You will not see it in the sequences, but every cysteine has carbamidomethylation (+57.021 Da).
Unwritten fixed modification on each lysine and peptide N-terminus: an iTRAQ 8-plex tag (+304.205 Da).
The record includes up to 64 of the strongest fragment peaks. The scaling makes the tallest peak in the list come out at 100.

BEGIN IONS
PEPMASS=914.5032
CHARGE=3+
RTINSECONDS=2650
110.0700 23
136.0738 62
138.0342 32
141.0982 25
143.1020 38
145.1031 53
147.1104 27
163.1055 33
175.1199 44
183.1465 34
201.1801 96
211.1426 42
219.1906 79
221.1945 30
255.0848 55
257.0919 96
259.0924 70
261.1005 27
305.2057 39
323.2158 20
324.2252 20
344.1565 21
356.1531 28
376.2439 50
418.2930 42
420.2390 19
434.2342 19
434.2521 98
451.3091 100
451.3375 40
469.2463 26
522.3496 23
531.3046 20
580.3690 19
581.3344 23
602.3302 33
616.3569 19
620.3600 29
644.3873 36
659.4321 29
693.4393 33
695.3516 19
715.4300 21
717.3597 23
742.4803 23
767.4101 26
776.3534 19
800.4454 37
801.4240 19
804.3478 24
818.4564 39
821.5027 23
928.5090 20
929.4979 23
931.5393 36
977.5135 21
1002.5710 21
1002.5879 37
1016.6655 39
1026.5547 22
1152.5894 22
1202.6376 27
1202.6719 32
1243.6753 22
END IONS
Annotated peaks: [(136.0738, "imm Y"), (324.2252, "PIL internal"), (434.2521, "b1"), (451.3091, "y5-H2O 2+"), (531.3046, "b2"), (580.3690, "y2"), (644.3873, "b3"), (693.4393, "y3"), (800.4454, "b5-H2O"), (818.4564, "b5"), (931.5393, "b6"), (1002.5710, "b7"), (1016.6655, "y6"), (1202.6719, "b9")]
Shortlist:
1) EPISSLAAEYESGSPILLEK (99%)
PTMs: only the fixed ones
Chemical formula: C109[13C]14H201N27[15N]2O40
Precursor error: -4.3 ppm
Measured neutral mass: 2740.488 Da
Order not shown by the fragments: A8-E9, Y10-S14, P15-L17, E19-K20

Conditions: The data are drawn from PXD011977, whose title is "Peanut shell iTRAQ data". Organism of origin: Arachis hypogaea. Recorded for this sample: run type: fraction series; material: shell; extract: high-pH reversed-phase peptide fraction; itraq channels: mixed treatment conditions. Cleavage enzyme: trypsin. Instrument of acquisition: TripleTOF 5600.